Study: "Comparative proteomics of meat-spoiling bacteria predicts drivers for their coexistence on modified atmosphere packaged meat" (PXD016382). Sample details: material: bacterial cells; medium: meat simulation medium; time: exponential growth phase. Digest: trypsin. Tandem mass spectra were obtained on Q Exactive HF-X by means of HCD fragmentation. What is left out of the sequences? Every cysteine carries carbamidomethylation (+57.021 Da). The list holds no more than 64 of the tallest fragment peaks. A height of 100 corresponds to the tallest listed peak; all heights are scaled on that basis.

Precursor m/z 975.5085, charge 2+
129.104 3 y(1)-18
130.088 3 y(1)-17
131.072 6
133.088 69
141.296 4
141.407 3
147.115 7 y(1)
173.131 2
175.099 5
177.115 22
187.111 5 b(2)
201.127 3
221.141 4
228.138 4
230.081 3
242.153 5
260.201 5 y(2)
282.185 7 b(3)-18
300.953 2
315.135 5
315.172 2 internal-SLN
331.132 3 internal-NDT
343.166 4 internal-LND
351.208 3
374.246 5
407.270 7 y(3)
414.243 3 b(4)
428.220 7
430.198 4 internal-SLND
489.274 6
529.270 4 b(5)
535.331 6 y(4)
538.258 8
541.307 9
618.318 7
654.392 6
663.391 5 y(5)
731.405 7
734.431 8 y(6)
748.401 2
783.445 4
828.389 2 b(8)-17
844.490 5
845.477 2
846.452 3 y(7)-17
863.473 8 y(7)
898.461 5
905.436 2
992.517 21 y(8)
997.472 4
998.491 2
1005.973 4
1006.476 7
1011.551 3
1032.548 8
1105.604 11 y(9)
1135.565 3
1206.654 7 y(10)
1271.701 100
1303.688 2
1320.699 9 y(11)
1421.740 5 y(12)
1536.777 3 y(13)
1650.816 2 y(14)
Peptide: VSLNDTNTIEEAQQFIK [secure, 99%]
Formula: C84H136N22O31
Bond coverage: 15 of 16
Observed mass: 1949.002 Da
Order taken from the database: V1-S2